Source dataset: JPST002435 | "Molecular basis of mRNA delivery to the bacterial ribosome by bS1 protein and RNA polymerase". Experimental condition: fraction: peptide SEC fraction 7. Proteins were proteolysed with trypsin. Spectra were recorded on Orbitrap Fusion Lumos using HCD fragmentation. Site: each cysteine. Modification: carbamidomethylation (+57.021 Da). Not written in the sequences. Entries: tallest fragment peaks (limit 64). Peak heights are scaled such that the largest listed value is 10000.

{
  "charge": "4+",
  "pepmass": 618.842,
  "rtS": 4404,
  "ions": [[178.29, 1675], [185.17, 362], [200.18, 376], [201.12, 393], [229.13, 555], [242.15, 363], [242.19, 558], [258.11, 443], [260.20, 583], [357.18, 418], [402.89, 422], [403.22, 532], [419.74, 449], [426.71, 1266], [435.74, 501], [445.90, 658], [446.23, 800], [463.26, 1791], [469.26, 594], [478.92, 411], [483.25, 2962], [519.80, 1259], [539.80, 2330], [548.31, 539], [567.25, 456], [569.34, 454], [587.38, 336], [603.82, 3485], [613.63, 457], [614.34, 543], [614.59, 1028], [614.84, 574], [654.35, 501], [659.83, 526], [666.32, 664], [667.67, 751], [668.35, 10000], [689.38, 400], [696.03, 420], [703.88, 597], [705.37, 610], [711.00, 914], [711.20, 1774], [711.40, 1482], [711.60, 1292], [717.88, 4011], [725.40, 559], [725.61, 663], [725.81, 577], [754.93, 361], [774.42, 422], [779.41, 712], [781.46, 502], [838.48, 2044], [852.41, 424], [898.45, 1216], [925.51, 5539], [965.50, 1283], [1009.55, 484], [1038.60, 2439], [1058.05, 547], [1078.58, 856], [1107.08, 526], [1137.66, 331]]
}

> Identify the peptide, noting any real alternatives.
HNRPFEAIIQEVISGGHDLVLK (firm)

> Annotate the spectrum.
b11^2 (668.35), y9 (925.51), b12^2 (717.88), b10^2 (603.82), b8^2 (483.25), y10 (1038.60), b9^2 (539.80), y8 (838.48), y9^2 (463.26), b8 (965.50), b7^2 (426.71), y10^2 (519.80), precursor-17^4 (614.59), b9 (1078.58), b11^3 isotope (446.23), b18^3 (667.67), b11^3 (445.90), b19^3 (705.37), y2 (260.20), precursor-17^4 isotope (614.84), y2-18 (242.19), precursor-18^4 (614.34), b10^3 isotope (403.22), b11-17^2 (659.83), b20^2 (1107.08), y7 (781.46), y11^2 (569.34), y8^2 (419.74), int(QE) (258.11), b7 (852.41), b10^3 (402.89), b13^2 (774.42), int(QEV) (357.18), b12^3 (478.92), y13-17^2 (689.38), int(IS) (201.12), y6^3 (242.15), y5 (587.38), y11 (1137.66)